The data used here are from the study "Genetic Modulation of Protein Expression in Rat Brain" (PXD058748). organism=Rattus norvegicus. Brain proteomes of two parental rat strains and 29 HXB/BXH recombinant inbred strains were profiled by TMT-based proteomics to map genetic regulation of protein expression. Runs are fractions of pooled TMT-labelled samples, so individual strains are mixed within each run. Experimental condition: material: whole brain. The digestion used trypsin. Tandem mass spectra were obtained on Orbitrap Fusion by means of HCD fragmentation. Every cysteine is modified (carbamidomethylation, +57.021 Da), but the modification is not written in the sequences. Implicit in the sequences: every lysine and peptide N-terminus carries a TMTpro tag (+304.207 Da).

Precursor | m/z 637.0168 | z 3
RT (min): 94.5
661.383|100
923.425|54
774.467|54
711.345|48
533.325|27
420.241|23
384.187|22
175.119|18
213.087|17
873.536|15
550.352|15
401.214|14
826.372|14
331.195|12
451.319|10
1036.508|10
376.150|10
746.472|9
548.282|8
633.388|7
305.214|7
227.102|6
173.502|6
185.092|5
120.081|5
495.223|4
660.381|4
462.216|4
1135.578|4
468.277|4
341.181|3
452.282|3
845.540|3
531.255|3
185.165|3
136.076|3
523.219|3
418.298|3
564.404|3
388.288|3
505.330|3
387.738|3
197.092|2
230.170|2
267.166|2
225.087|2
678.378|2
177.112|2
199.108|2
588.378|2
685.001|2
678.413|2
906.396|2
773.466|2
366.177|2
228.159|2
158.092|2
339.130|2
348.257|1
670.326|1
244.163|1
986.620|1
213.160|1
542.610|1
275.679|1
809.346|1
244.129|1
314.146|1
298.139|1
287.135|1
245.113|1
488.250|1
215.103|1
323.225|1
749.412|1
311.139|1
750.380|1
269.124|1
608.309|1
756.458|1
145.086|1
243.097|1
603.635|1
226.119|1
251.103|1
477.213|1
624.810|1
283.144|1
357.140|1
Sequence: DLQLVLPDYFPER (near certain)
Modified residues: only the fixed ones; Elemental formula: C83[13C]7H138N18[15N]2O25; Calculated monoisotopic mass: 1908.0318 Da; Intensity explained: 80%; Bond coverage: 11 of 12; Protein's organism: Rattus norvegicus; Observed mass: 1908.029 Da; Residues the ladder does not order: P11-E12
Fragment matches:
- b3, 661.383
- y7, 923.425
- b4, 774.467
- y5, 711.345
- b2, 533.325
- b1, 420.241
- y3-NH3, 384.187
- y1, 175.119
- internal PD, 213.087
- b5, 873.536
- y3, 401.214
- y6, 826.372
- y8, 1036.508
- internal PDY, 376.150
- a4, 746.472
- y4, 548.282
- a3, 633.388
- tag ion, 305.214
- internal PE, 227.102
- internal PD-CO, 185.092
- immonium F, 120.081
- y7^2+, 462.216
- y9, 1135.578
- a5, 845.540
- y4-NH3, 531.255
- internal LV-CO, 185.165
- immonium Y, 136.076
- internal PDYF, 523.219
- a2, 505.330
- internal PE-CO, 199.108
- y7-NH3, 906.396
- y1-NH3, 158.092
- b6, 986.620
- internal LV, 213.160
- y6-NH3, 809.346
- y2-NH3, 287.135
- internal YF, 311.139
- b4-H2O, 756.458
- internal YF-CO, 283.144